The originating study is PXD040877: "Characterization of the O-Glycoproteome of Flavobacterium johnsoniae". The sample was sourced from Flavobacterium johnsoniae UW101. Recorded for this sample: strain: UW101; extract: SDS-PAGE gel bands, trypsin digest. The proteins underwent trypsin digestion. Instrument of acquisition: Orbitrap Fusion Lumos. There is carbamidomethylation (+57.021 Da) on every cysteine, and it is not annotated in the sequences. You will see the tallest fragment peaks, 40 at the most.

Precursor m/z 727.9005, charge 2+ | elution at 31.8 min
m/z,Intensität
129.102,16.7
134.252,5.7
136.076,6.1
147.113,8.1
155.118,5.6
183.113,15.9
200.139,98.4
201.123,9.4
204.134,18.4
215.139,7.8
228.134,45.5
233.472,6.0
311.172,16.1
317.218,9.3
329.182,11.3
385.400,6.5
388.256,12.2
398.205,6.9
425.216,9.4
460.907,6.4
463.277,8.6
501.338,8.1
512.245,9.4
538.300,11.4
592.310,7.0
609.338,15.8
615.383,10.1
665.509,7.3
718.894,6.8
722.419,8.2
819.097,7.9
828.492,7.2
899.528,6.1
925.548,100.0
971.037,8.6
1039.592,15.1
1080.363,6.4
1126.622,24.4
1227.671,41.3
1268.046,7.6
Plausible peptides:
1. NITSNPNVNLALGK (99%)
Formula: C62H107N19O21
Theoretical neutral mass: 1453.7889 Da
Cleavages seen: 11 of 13
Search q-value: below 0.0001
Source protein: Candidate beta-1,3-glucanase Glycoside hydrolase family 16 (Fjoh_4177, A5FC91)
Protein positions: 1082-1095
Residues the ladder does not order: N1-I2, N7-V8
Interpreted peaks:
- 925.548: y9
- 200.139: a2
- 228.134: b2
- 1227.671: y12
- 1126.622: y11
- 204.134: y2
- 129.102: y1-H2O
- 311.172: b3-H2O
- 609.338: PNVNLA internal
- 1039.592: y10
- 388.256: y4
- 538.300: PNVNL internal
- 329.182: b3
- 615.383: y6
- 512.245: b5-H2O
- 425.216: NPNV internal
- 317.218: y3
- 463.277: y9^2
- 147.113: y1
- 501.338: y5
- 215.139: IT internal
- 828.492: y8
- 398.205: b4-H2O
- 718.894: parent-H2O^2